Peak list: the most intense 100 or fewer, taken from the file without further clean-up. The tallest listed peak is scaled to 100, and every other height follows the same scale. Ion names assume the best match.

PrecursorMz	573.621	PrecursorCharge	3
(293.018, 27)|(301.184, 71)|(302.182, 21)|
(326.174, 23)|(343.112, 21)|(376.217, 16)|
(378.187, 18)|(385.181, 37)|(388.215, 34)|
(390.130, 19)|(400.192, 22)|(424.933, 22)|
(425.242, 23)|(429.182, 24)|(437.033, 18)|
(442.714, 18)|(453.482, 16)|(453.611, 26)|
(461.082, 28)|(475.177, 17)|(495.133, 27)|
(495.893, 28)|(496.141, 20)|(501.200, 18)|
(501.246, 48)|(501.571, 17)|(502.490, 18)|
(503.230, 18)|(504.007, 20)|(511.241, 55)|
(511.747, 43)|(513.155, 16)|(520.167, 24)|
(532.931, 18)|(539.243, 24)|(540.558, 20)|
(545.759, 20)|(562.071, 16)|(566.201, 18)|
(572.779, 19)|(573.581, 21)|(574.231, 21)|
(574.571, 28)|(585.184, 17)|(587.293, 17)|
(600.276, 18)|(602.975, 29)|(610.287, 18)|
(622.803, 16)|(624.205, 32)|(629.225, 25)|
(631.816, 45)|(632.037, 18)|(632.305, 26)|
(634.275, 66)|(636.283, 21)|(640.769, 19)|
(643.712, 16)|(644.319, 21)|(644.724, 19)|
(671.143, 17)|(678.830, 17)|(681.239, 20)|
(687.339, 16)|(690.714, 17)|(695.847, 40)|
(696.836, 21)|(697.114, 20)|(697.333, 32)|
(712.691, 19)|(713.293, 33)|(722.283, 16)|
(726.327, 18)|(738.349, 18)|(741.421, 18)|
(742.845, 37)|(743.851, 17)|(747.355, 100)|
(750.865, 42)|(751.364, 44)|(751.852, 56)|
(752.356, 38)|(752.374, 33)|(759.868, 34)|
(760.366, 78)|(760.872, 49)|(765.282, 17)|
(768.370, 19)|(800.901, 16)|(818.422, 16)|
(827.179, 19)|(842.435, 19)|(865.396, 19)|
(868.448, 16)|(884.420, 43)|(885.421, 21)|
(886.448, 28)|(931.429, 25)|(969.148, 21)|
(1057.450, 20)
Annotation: 301.184: y3 +PGK | 388.215: y4 +S | 634.275: y6 +MD | 747.355: y7 +I | 884.420: y8 +H | 442.714: y8++ | 511.241: y9++ +H | 631.816: y11++ +QI | 695.847: y12++ +Q | 759.868: y13++ +Q | 622.803: y11-H2O++ | 750.865: y13-H2O++ | 385.181: internal QQQ | 511.747: y9++ 13C | 751.364: y13-H2O++ 13C | 885.421: y8 13C
Potential peptides:
* SLQQQIHHIMDSPGK, probability 99%
Mods: none; Molecular formula: C73H119N23O23S; Calculated monoisotopic mass: 1717.8570 Da; Share of listed intensity explained: 27%; Backbone bonds with an ion: 9 of 14; Residues the ladder does not order: S1-L2, Q5-I6, M10-D11, P13-K15

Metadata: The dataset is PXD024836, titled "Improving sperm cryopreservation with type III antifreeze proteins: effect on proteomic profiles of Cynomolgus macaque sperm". Sample conditions: organism: Macaca fascicularis; material: sperm. The protease used was trypsin. Run on timsTOF Pro.